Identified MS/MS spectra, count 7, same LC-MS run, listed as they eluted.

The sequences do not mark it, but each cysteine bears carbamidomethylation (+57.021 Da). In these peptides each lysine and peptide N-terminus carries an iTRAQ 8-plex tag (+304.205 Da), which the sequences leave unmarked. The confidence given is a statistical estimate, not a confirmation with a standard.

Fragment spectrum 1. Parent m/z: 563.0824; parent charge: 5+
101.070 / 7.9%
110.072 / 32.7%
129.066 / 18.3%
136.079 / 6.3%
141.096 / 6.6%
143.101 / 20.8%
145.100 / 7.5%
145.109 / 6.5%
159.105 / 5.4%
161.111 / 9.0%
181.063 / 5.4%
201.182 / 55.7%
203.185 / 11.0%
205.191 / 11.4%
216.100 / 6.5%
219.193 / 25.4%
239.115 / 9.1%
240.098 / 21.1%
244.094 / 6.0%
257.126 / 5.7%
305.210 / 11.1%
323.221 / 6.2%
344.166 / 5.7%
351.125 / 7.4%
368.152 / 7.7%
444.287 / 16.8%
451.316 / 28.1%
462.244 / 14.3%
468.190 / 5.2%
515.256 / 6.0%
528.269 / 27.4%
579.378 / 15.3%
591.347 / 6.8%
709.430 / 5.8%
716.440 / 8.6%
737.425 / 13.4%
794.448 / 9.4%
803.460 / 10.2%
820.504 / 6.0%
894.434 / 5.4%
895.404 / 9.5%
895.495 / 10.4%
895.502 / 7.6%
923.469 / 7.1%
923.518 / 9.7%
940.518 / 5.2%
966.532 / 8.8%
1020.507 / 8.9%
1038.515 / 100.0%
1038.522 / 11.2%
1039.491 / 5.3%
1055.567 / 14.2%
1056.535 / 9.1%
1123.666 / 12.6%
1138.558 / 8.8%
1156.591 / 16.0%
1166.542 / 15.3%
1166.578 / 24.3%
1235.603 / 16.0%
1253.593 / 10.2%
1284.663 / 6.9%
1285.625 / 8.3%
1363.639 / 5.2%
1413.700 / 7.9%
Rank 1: RFEGEDQSQQQQQDSHQK (90%)
Calculated mass: 2810.3793 Da
Precursor error: -1.3 ppm
Precursor neutral mass: 2810.376 Da
Interpreted peaks:
101.070 / 7.9% "imm Q"
110.072 / 32.7% "imm H"
129.066 / 18.3% "n/a"
136.079 / 6.3% "n/a"
141.096 / 6.6% "n/a"
143.101 / 20.8% "n/a"
145.100 / 7.5% "n/a"
145.109 / 6.5% "n/a"
159.105 / 5.4% "n/a"
161.111 / 9.0% "n/a"
181.063 / 5.4% "n/a"
201.182 / 55.7% "n/a"
203.185 / 11.0% "n/a"
205.191 / 11.4% "n/a"
216.100 / 6.5% "internal QS"
219.193 / 25.4% "n/a"
239.115 / 9.1% "n/a"
240.098 / 21.1% "n/a"
244.094 / 6.0% "internal DQ"
257.126 / 5.7% "internal QQ"
305.210 / 11.1% "n/a"
323.221 / 6.2% "n/a"
344.166 / 5.7% "n/a"
351.125 / 7.4% "n/a"
368.152 / 7.7% "n/a"
444.287 / 16.8% "n/a"
451.316 / 28.1% "y1"
462.244 / 14.3% "b5^2+"
468.190 / 5.2% "n/a"
515.256 / 6.0% "n/a"
528.269 / 27.4% "n/a"
579.378 / 15.3% "y2"
591.347 / 6.8% "b2-NH3"
709.430 / 5.8% "a3"
716.440 / 8.6% "y3"
737.425 / 13.4% "b3"
794.448 / 9.4% "b4"
803.460 / 10.2% "y4"
820.504 / 6.0% "n/a"
894.434 / 5.4% "n/a"
895.404 / 9.5% "n/a"
895.495 / 10.4% "n/a"
895.502 / 7.6% "n/a"
923.469 / 7.1% "n/a"
923.518 / 9.7% "n/a"
940.518 / 5.2% "n/a"
966.532 / 8.8% "n/a"
1020.507 / 8.9% "b6-H2O"
1038.515 / 100.0% "b6"
1038.522 / 11.2% "n/a"
1039.491 / 5.3% "b15-H2O^2+"
1055.567 / 14.2% "n/a"
1056.535 / 9.1% "n/a"
1123.666 / 12.6% "n/a"
1138.558 / 8.8% "n/a"
1156.591 / 16.0% "y7-H2O"
1166.542 / 15.3% "n/a"
1166.578 / 24.3% "b7"
1235.603 / 16.0% "b8-H2O"
1253.593 / 10.2% "b8"
1284.663 / 6.9% "y8-H2O"
1285.625 / 8.3% "y8-NH3"
1363.639 / 5.2% "b9-H2O"
1413.700 / 7.9% "y9-NH3"

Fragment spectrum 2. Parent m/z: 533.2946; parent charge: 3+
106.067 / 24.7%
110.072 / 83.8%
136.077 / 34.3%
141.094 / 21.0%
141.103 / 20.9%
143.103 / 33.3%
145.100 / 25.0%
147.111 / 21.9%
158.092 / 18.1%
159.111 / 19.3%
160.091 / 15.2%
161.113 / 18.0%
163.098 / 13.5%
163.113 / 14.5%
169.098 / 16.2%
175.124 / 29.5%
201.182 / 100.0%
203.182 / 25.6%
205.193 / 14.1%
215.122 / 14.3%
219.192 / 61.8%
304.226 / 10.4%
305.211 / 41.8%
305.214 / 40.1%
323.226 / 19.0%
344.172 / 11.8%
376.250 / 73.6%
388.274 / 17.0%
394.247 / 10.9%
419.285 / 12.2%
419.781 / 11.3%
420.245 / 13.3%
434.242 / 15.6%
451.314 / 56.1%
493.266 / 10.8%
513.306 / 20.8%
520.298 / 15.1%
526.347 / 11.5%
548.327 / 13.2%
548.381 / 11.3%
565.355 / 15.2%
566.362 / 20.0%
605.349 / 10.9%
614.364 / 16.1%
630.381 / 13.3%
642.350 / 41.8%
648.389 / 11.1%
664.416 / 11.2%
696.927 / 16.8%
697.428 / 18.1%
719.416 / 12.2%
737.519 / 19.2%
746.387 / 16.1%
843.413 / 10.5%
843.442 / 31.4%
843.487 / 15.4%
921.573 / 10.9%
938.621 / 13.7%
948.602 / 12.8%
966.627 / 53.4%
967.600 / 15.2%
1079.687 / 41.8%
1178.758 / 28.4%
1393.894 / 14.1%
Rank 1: AHEIPAAANMLR (90%)
Calculated mass: 1596.8713 Da
Precursor error: -5.8 ppm
Precursor neutral mass: 1596.862 Da
Interpreted peaks:
106.067 / 24.7% "n/a"
110.072 / 83.8% "imm H"
136.077 / 34.3% "n/a"
141.094 / 21.0% "n/a"
141.103 / 20.9% "n/a"
143.103 / 33.3% "n/a"
145.100 / 25.0% "n/a"
147.111 / 21.9% "n/a"
158.092 / 18.1% "y1-NH3"
159.111 / 19.3% "n/a"
160.091 / 15.2% "n/a"
161.113 / 18.0% "n/a"
163.098 / 13.5% "n/a"
163.113 / 14.5% "n/a"
169.098 / 16.2% "n/a"
175.124 / 29.5% "n/a"
201.182 / 100.0% "n/a"
203.182 / 25.6% "n/a"
205.193 / 14.1% "n/a"
215.122 / 14.3% "n/a"
219.192 / 61.8% "n/a"
304.226 / 10.4% "n/a"
305.211 / 41.8% "tag ion"
305.214 / 40.1% "n/a"
323.226 / 19.0% "n/a"
344.172 / 11.8% "n/a"
376.250 / 73.6% "b1"
388.274 / 17.0% "n/a"
394.247 / 10.9% "n/a"
419.285 / 12.2% "n/a"
419.781 / 11.3% "n/a"
420.245 / 13.3% "n/a"
434.242 / 15.6% "n/a"
451.314 / 56.1% "n/a"
493.266 / 10.8% "n/a"
513.306 / 20.8% "b2"
520.298 / 15.1% "n/a"
526.347 / 11.5% "n/a"
548.327 / 13.2% "n/a"
548.381 / 11.3% "n/a"
565.355 / 15.2% "n/a"
566.362 / 20.0% "n/a"
605.349 / 10.9% "n/a"
614.364 / 16.1% "a3"
630.381 / 13.3% "n/a"
642.350 / 41.8% "b3"
648.389 / 11.1% "n/a"
664.416 / 11.2% "n/a"
696.927 / 16.8% "n/a"
697.428 / 18.1% "n/a"
719.416 / 12.2% "n/a"
737.519 / 19.2% "n/a"
746.387 / 16.1% "y7"
843.413 / 10.5% "n/a"
843.442 / 31.4% "y8"
843.487 / 15.4% "n/a"
921.573 / 10.9% "n/a"
938.621 / 13.7% "n/a"
948.602 / 12.8% "n/a"
966.627 / 53.4% "n/a"
967.600 / 15.2% "n/a"
1079.687 / 41.8% "n/a"
1178.758 / 28.4% "n/a"
1393.894 / 14.1% "n/a"

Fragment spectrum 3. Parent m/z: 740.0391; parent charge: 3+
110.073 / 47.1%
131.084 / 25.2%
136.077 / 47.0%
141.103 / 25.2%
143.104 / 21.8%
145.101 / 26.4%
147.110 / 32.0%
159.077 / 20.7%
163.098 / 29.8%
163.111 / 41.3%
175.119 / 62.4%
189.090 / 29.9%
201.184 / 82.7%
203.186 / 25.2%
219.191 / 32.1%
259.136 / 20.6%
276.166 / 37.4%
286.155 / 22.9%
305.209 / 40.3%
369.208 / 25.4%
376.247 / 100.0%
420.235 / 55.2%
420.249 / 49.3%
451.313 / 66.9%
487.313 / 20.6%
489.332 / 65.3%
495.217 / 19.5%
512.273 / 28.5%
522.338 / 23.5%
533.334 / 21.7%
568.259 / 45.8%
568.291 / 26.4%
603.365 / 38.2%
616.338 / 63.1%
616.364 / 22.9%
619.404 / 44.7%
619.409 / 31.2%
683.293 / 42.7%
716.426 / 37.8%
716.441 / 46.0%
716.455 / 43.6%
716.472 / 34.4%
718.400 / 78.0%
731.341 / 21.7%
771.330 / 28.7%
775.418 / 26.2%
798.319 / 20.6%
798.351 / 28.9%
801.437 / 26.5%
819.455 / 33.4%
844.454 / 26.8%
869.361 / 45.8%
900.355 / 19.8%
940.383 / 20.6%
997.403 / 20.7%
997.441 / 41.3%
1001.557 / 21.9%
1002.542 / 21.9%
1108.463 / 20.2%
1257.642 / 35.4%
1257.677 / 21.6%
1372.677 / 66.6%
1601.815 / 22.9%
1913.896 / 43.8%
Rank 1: DITPDDRQELDEALQR (90%)
Calculated mass: 2217.1180 Da
Precursor error: -10.2 ppm
Precursor neutral mass: 2217.095 Da
Interpreted peaks:
110.073 / 47.1% "n/a"
131.084 / 25.2% "n/a"
136.077 / 47.0% "n/a"
141.103 / 25.2% "n/a"
143.104 / 21.8% "n/a"
145.101 / 26.4% "n/a"
147.110 / 32.0% "n/a"
159.077 / 20.7% "n/a"
163.098 / 29.8% "n/a"
163.111 / 41.3% "n/a"
175.119 / 62.4% "y1"
189.090 / 29.9% "n/a"
201.184 / 82.7% "n/a"
203.186 / 25.2% "n/a"
219.191 / 32.1% "n/a"
259.136 / 20.6% "n/a"
276.166 / 37.4% "n/a"
286.155 / 22.9% "y2-NH3"
305.209 / 40.3% "n/a"
369.208 / 25.4% "n/a"
376.247 / 100.0% "n/a"
420.235 / 55.2% "b1"
420.249 / 49.3% "n/a"
451.313 / 66.9% "n/a"
487.313 / 20.6% "n/a"
489.332 / 65.3% "n/a"
495.217 / 19.5% "n/a"
512.273 / 28.5% "n/a"
522.338 / 23.5% "n/a"
533.334 / 21.7% "b2"
568.259 / 45.8% "n/a"
568.291 / 26.4% "n/a"
603.365 / 38.2% "n/a"
616.338 / 63.1% "y5"
616.364 / 22.9% "b3-H2O"
619.404 / 44.7% "n/a"
619.409 / 31.2% "n/a"
683.293 / 42.7% "n/a"
716.426 / 37.8% "n/a"
716.441 / 46.0% "n/a"
716.455 / 43.6% "n/a"
716.472 / 34.4% "n/a"
718.400 / 78.0% "n/a"
731.341 / 21.7% "n/a"
771.330 / 28.7% "n/a"
775.418 / 26.2% "n/a"
798.319 / 20.6% "n/a"
798.351 / 28.9% "n/a"
801.437 / 26.5% "n/a"
819.455 / 33.4% "n/a"
844.454 / 26.8% "y7"
869.361 / 45.8% "n/a"
900.355 / 19.8% "n/a"
940.383 / 20.6% "n/a"
997.403 / 20.7% "n/a"
997.441 / 41.3% "n/a"
1001.557 / 21.9% "n/a"
1002.542 / 21.9% "n/a"
1108.463 / 20.2% "n/a"
1257.642 / 35.4% "y10"
1257.677 / 21.6% "n/a"
1372.677 / 66.6% "y11"
1601.815 / 22.9% "n/a"
1913.896 / 43.8% "n/a"

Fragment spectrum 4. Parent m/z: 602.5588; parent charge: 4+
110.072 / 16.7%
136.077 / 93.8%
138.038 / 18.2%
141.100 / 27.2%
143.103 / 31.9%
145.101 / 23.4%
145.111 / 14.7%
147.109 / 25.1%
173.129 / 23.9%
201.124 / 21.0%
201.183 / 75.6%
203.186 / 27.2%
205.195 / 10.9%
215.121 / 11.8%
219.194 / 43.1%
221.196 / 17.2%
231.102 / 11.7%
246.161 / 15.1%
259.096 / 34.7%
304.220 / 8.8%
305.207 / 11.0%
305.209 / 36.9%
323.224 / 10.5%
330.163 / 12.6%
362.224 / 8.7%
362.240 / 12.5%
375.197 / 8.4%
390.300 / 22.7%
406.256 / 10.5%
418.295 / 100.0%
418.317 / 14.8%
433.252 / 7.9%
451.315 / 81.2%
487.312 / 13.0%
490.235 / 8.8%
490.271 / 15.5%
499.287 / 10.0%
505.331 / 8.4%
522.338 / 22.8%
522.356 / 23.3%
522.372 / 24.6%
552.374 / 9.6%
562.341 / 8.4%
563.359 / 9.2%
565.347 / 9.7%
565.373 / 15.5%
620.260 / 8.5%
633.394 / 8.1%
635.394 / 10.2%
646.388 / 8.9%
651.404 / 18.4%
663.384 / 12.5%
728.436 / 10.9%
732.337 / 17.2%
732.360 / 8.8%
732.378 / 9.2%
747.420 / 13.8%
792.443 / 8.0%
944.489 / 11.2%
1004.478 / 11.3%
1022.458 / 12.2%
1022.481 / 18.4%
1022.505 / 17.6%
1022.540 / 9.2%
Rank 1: LSGTEDDLTVEEYEAK (99%)
Calculated mass: 2406.2263 Da
Precursor error: -8.4 ppm
Precursor neutral mass: 2406.206 Da
Interpreted peaks:
110.072 / 16.7% "n/a"
136.077 / 93.8% "imm Y"
138.038 / 18.2% "n/a"
141.100 / 27.2% "n/a"
143.103 / 31.9% "n/a"
145.101 / 23.4% "n/a"
145.111 / 14.7% "n/a"
147.109 / 25.1% "n/a"
173.129 / 23.9% "n/a"
201.124 / 21.0% "n/a"
201.183 / 75.6% "n/a"
203.186 / 27.2% "n/a"
205.195 / 10.9% "n/a"
215.121 / 11.8% "n/a"
219.194 / 43.1% "n/a"
221.196 / 17.2% "n/a"
231.102 / 11.7% "n/a"
246.161 / 15.1% "n/a"
259.096 / 34.7% "n/a"
304.220 / 8.8% "n/a"
305.207 / 11.0% "n/a"
305.209 / 36.9% "n/a"
323.224 / 10.5% "n/a"
330.163 / 12.6% "n/a"
362.224 / 8.7% "n/a"
362.240 / 12.5% "n/a"
375.197 / 8.4% "n/a"
390.300 / 22.7% "a1"
406.256 / 10.5% "n/a"
418.295 / 100.0% "b1"
418.317 / 14.8% "n/a"
433.252 / 7.9% "n/a"
451.315 / 81.2% "y1"
487.312 / 13.0% "b2-H2O"
490.235 / 8.8% "n/a"
490.271 / 15.5% "n/a"
499.287 / 10.0% "n/a"
505.331 / 8.4% "b2"
522.338 / 22.8% "n/a"
522.356 / 23.3% "y2"
522.372 / 24.6% "n/a"
552.374 / 9.6% "n/a"
562.341 / 8.4% "b3"
563.359 / 9.2% "n/a"
565.347 / 9.7% "n/a"
565.373 / 15.5% "n/a"
620.260 / 8.5% "n/a"
633.394 / 8.1% "y3-H2O"
635.394 / 10.2% "n/a"
646.388 / 8.9% "n/a"
651.404 / 18.4% "y3"
663.384 / 12.5% "n/a"
728.436 / 10.9% "n/a"
732.337 / 17.2% "n/a"
732.360 / 8.8% "n/a"
732.378 / 9.2% "n/a"
747.420 / 13.8% "n/a"
792.443 / 8.0% "b5"
944.489 / 11.2% "n/a"
1004.478 / 11.3% "b7-H2O"
1022.458 / 12.2% "n/a"
1022.481 / 18.4% "n/a"
1022.505 / 17.6% "b7"
1022.540 / 9.2% "n/a"

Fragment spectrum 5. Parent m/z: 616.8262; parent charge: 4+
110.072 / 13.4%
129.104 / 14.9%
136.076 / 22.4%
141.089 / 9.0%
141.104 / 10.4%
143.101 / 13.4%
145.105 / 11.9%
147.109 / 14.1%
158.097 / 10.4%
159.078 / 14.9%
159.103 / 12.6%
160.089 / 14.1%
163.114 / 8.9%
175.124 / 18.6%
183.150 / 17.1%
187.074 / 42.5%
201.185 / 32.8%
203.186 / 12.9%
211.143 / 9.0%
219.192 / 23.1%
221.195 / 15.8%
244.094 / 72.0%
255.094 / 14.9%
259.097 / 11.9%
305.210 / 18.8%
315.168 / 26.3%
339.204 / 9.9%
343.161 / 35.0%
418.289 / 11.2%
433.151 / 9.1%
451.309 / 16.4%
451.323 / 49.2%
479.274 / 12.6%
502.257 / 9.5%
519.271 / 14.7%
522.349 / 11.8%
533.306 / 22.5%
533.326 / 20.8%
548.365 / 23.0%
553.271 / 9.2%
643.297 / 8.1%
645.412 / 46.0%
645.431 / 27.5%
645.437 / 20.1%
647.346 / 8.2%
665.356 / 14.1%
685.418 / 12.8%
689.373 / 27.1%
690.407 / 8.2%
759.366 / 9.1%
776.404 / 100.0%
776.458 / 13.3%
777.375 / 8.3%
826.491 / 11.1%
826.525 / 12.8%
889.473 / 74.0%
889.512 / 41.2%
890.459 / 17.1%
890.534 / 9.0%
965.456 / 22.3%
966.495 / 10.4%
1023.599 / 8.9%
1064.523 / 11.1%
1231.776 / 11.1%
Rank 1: SSWQDGVLGTNCPIPPK (90%)
Calculated mass: 2463.3042 Da
Precursor error: -11.5 ppm
Precursor neutral mass: 2463.276 Da
Interpreted peaks:
110.072 / 13.4% "n/a"
129.104 / 14.9% "n/a"
136.076 / 22.4% "n/a"
141.089 / 9.0% "n/a"
141.104 / 10.4% "n/a"
143.101 / 13.4% "n/a"
145.105 / 11.9% "n/a"
147.109 / 14.1% "n/a"
158.097 / 10.4% "n/a"
159.078 / 14.9% "n/a"
159.103 / 12.6% "n/a"
160.089 / 14.1% "n/a"
163.114 / 8.9% "n/a"
175.124 / 18.6% "n/a"
183.150 / 17.1% "n/a"
187.074 / 42.5% "n/a"
201.185 / 32.8% "n/a"
203.186 / 12.9% "n/a"
211.143 / 9.0% "n/a"
219.192 / 23.1% "n/a"
221.195 / 15.8% "n/a"
244.094 / 72.0% "n/a"
255.094 / 14.9% "n/a"
259.097 / 11.9% "n/a"
305.210 / 18.8% "tag ion"
315.168 / 26.3% "n/a"
339.204 / 9.9% "n/a"
343.161 / 35.0% "n/a"
418.289 / 11.2% "n/a"
433.151 / 9.1% "n/a"
451.309 / 16.4% "n/a"
451.323 / 49.2% "y1"
479.274 / 12.6% "b2"
502.257 / 9.5% "n/a"
519.271 / 14.7% "n/a"
522.349 / 11.8% "n/a"
533.306 / 22.5% "n/a"
533.326 / 20.8% "n/a"
548.365 / 23.0% "y2"
553.271 / 9.2% "n/a"
643.297 / 8.1% "n/a"
645.412 / 46.0% "n/a"
645.431 / 27.5% "y3"
645.437 / 20.1% "n/a"
647.346 / 8.2% "b3-H2O"
665.356 / 14.1% "b3"
685.418 / 12.8% "n/a"
689.373 / 27.1% "n/a"
690.407 / 8.2% "n/a"
759.366 / 9.1% "n/a"
776.404 / 100.0% "n/a"
776.458 / 13.3% "n/a"
777.375 / 8.3% "n/a"
826.491 / 11.1% "n/a"
826.525 / 12.8% "n/a"
889.473 / 74.0% "n/a"
889.512 / 41.2% "n/a"
890.459 / 17.1% "n/a"
890.534 / 9.0% "n/a"
965.456 / 22.3% "b6"
966.495 / 10.4% "n/a"
1023.599 / 8.9% "n/a"
1064.523 / 11.1% "b7"
1231.776 / 11.1% "n/a"

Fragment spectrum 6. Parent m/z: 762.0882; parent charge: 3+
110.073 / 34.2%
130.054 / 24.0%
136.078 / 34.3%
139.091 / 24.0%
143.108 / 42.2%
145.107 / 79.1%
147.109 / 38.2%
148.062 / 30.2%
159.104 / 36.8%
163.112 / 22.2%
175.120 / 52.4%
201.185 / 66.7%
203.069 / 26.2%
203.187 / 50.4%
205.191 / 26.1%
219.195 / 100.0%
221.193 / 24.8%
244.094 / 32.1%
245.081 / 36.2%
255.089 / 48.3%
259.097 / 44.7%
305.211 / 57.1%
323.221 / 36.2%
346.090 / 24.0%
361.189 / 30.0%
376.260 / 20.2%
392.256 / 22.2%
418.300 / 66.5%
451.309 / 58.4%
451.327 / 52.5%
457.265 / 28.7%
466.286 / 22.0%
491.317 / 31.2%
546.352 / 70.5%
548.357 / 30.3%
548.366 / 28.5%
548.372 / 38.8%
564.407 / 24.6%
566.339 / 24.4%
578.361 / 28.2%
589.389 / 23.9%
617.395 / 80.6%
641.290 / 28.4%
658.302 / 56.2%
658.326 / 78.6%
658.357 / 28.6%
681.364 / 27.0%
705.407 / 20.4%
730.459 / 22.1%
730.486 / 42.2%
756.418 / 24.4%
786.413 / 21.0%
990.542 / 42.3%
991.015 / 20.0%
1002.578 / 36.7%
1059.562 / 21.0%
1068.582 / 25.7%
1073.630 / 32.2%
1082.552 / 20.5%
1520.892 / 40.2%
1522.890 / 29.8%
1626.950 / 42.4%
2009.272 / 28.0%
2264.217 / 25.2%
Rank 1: SVSINEFLKPAEGER (90%)
Calculated mass: 2283.2684 Da
Precursor error: -11.2 ppm
Precursor neutral mass: 2283.243 Da
Interpreted peaks:
110.073 / 34.2% "n/a"
130.054 / 24.0% "n/a"
136.078 / 34.3% "n/a"
139.091 / 24.0% "n/a"
143.108 / 42.2% "n/a"
145.107 / 79.1% "n/a"
147.109 / 38.2% "n/a"
148.062 / 30.2% "n/a"
159.104 / 36.8% "n/a"
163.112 / 22.2% "n/a"
175.120 / 52.4% "y1"
201.185 / 66.7% "n/a"
203.069 / 26.2% "n/a"
203.187 / 50.4% "n/a"
205.191 / 26.1% "n/a"
219.195 / 100.0% "n/a"
221.193 / 24.8% "n/a"
244.094 / 32.1% "n/a"
245.081 / 36.2% "n/a"
255.089 / 48.3% "n/a"
259.097 / 44.7% "n/a"
305.211 / 57.1% "n/a"
323.221 / 36.2% "n/a"
346.090 / 24.0% "n/a"
361.189 / 30.0% "y3"
376.260 / 20.2% "n/a"
392.256 / 22.2% "n/a"
418.300 / 66.5% "n/a"
451.309 / 58.4% "n/a"
451.327 / 52.5% "n/a"
457.265 / 28.7% "n/a"
466.286 / 22.0% "n/a"
491.317 / 31.2% "b2"
546.352 / 70.5% "n/a"
548.357 / 30.3% "n/a"
548.366 / 28.5% "n/a"
548.372 / 38.8% "n/a"
564.407 / 24.6% "n/a"
566.339 / 24.4% "n/a"
578.361 / 28.2% "b3"
589.389 / 23.9% "n/a"
617.395 / 80.6% "n/a"
641.290 / 28.4% "y6-NH3"
658.302 / 56.2% "n/a"
658.326 / 78.6% "y6"
658.357 / 28.6% "n/a"
681.364 / 27.0% "n/a"
705.407 / 20.4% "n/a"
730.459 / 22.1% "n/a"
730.486 / 42.2% "n/a"
756.418 / 24.4% "precursor-NH3^3+"
786.413 / 21.0% "n/a"
990.542 / 42.3% "n/a"
991.015 / 20.0% "n/a"
1002.578 / 36.7% "n/a"
1059.562 / 21.0% "n/a"
1068.582 / 25.7% "n/a"
1073.630 / 32.2% "n/a"
1082.552 / 20.5% "n/a"
1520.892 / 40.2% "n/a"
1522.890 / 29.8% "n/a"
1626.950 / 42.4% "b9"
2009.272 / 28.0% "n/a"
2264.217 / 25.2% "n/a"

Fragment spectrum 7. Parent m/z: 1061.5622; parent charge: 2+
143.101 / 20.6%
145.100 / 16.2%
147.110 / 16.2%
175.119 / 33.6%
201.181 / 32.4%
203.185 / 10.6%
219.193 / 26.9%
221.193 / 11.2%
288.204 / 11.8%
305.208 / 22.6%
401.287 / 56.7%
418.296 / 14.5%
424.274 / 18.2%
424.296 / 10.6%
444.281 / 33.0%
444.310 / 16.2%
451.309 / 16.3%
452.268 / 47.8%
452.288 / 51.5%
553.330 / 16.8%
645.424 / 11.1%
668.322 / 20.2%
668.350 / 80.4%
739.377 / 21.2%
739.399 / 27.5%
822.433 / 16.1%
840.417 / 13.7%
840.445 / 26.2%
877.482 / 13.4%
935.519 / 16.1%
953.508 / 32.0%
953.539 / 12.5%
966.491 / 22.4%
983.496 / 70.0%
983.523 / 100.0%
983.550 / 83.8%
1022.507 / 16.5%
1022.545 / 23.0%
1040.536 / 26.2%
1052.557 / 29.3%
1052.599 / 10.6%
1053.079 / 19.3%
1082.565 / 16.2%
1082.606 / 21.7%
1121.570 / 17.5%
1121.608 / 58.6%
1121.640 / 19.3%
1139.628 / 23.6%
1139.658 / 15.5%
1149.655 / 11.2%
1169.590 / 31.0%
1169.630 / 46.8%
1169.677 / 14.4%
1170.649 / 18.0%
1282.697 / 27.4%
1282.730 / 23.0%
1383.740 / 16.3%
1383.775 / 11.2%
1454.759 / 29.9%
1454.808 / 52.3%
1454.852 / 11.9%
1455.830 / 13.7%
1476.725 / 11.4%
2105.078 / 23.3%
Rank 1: FTDATISVPNQGADLIR (99%)
Calculated mass: 2121.1373 Da
Precursor error: -12.9 ppm
Precursor neutral mass: 2121.110 Da
Interpreted peaks:
143.101 / 20.6% "n/a"
145.100 / 16.2% "n/a"
147.110 / 16.2% "n/a"
175.119 / 33.6% "y1"
201.181 / 32.4% "n/a"
203.185 / 10.6% "n/a"
219.193 / 26.9% "n/a"
221.193 / 11.2% "n/a"
288.204 / 11.8% "y2"
305.208 / 22.6% "n/a"
401.287 / 56.7% "y3"
418.296 / 14.5% "n/a"
424.274 / 18.2% "n/a"
424.296 / 10.6% "n/a"
444.281 / 33.0% "n/a"
444.310 / 16.2% "n/a"
451.309 / 16.3% "n/a"
452.268 / 47.8% "n/a"
452.288 / 51.5% "b1"
553.330 / 16.8% "b2"
645.424 / 11.1% "n/a"
668.322 / 20.2% "n/a"
668.350 / 80.4% "b3"
739.377 / 21.2% "n/a"
739.399 / 27.5% "b4"
822.433 / 16.1% "b5-H2O"
840.417 / 13.7% "n/a"
840.445 / 26.2% "b5"
877.482 / 13.4% "n/a"
935.519 / 16.1% "b6-H2O"
953.508 / 32.0% "n/a"
953.539 / 12.5% "b6"
966.491 / 22.4% "y9-NH3"
983.496 / 70.0% "n/a"
983.523 / 100.0% "y9"
983.550 / 83.8% "n/a"
1022.507 / 16.5% "n/a"
1022.545 / 23.0% "b7-H2O"
1040.536 / 26.2% "b7"
1052.557 / 29.3% "precursor-H2O^2+"
1052.599 / 10.6% "n/a"
1053.079 / 19.3% "precursor-NH3^2+"
1082.565 / 16.2% "n/a"
1082.606 / 21.7% "y10"
1121.570 / 17.5% "n/a"
1121.608 / 58.6% "b8-H2O"
1121.640 / 19.3% "n/a"
1139.628 / 23.6% "b8"
1139.658 / 15.5% "n/a"
1149.655 / 11.2% "n/a"
1169.590 / 31.0% "n/a"
1169.630 / 46.8% "y11"
1169.677 / 14.4% "n/a"
1170.649 / 18.0% "n/a"
1282.697 / 27.4% "y12"
1282.730 / 23.0% "n/a"
1383.740 / 16.3% "n/a"
1383.775 / 11.2% "y13"
1454.759 / 29.9% "n/a"
1454.808 / 52.3% "y14"
1454.852 / 11.9% "n/a"
1455.830 / 13.7% "n/a"
1476.725 / 11.4% "n/a"
2105.078 / 23.3% "n/a"

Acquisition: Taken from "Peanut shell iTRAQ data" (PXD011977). The sample was sourced from Arachis hypogaea. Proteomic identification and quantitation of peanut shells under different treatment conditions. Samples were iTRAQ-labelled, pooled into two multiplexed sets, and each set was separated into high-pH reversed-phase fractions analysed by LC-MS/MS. Conditions of this sample: run type: fraction series; material: shell; extract: high-pH reversed-phase peptide fraction; itraq channels: mixed treatment conditions. Enzyme: trypsin. The instrument in this experiment was TripleTOF 5600.